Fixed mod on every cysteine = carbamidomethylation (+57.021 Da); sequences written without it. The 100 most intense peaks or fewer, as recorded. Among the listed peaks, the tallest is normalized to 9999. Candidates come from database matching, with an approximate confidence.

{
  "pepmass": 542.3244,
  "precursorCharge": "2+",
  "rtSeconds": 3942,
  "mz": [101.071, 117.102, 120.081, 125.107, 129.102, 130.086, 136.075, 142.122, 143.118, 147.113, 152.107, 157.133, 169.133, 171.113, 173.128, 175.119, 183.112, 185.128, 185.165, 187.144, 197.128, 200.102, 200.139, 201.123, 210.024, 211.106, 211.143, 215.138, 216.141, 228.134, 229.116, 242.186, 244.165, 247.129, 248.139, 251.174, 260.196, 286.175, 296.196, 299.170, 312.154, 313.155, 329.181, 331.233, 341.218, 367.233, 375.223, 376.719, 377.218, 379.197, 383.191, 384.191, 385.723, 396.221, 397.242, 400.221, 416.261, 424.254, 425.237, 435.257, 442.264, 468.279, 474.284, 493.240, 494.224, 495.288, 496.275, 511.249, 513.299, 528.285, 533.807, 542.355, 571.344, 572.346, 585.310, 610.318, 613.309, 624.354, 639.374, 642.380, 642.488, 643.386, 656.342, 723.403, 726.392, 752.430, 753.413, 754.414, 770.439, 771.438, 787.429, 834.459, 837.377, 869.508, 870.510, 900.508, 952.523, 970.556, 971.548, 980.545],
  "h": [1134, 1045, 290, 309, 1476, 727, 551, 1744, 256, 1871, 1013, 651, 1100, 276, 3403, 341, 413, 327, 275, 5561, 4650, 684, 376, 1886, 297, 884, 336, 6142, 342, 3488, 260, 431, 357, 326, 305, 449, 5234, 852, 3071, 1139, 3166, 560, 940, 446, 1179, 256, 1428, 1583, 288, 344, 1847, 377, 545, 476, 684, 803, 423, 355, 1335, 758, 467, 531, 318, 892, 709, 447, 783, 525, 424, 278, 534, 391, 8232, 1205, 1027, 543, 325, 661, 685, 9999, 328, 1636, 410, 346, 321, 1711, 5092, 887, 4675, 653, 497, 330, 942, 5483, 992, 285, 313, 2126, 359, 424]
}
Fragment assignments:
| m/z | ion |
|---|---|
| 147.113 | y1 +K |
| 260.196 | y2 +I |
| 375.223 | y3 +D |
| 571.344 | y5 +PV |
| 286.175 | y5 2+ |
| 642.380 | y6 +A |
| 770.439 | y7 +Q |
| 385.723 | y7 2+ |
| 869.508 | y8 +V |
| 435.257 | y8 2+ |
| 970.556 | y9 +T |
| 215.138 | b2 +LT |
| 442.264 | b4 +VQ |
| 513.299 | b5 +A |
| 129.102 | y1-H2O |
| 130.086 | y1-NH3 |
| 242.186 | y2-H2O |
| 752.430 | y7-H2O |
| 753.413 | y7-NH3 |
| 376.719 | y7-H2O 2+ |
| 197.128 | b2-H2O |
| 296.196 | b3-H2O |
| 424.254 | b4-H2O |
| 425.237 | b4-NH3 |
| 495.288 | b5-H2O |
| 496.275 | b5-NH3 |
| 187.144 | a2 |
| 533.807 | precursor-NH3 2+ |
| 173.128 | int. TV-CO |
| 183.112 | int. TV-H2O |
| 200.102 | int. QA |
| 200.139 | int. VQ-CO |
| 201.123 | int. TV |
| 228.134 | int. VQ |
| 229.116 | int. DI |
| 299.170 | int. VQA |
| 312.154 | int. PVD |
| 329.181 | int. TVQ |
| 383.191 | int. APVD |
| 396.221 | int. VQAP |
| 400.221 | int. TVQA |
| 101.071 | imm(Q) |
| 216.141 | b2 isotope |
| 313.155 | int. PVD isotope |
| 377.218 | y7-H2O 2+ isotope |
| 384.191 | int. APVD isotope |
| 572.346 | y5 isotope |
| 643.386 | y6 isotope |
| 754.414 | y7-NH3 isotope |
| 771.438 | y7 isotope |
| 870.510 | y8 isotope |
Sequence: LTVQAPVDIK
Reliability: almost certain, 99%
Close rivals: -
Modifications: none | Chemical formula: C49H86N12O15 | Precursor error: +0.6 ppm | Share of listed intensity explained: 80% | Bond coverage: 8 of 9 | Source protein: Uncharacterized protein (Mp_3g13580, A0AAF6B0G0) | Protein positions: 67-76

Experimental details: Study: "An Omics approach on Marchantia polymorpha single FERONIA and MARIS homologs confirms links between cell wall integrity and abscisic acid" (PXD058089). Organism of origin: Marchantia polymorpha. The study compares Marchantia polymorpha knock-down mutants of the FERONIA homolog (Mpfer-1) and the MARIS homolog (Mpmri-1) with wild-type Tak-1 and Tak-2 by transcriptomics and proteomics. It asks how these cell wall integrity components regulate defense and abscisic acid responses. Recorded for this sample: run type: fraction series; material: thallus with rhizoids; pooled conditions: Tak-1, Tak-2, Mpfer-1, Mpmri-1; extract: strong cation exchange fractionation; fraction: SCX fraction 5. Protein cleavage by trypsin. The fragmentation method was HCD, and the measurements were made on Q Exactive Plus.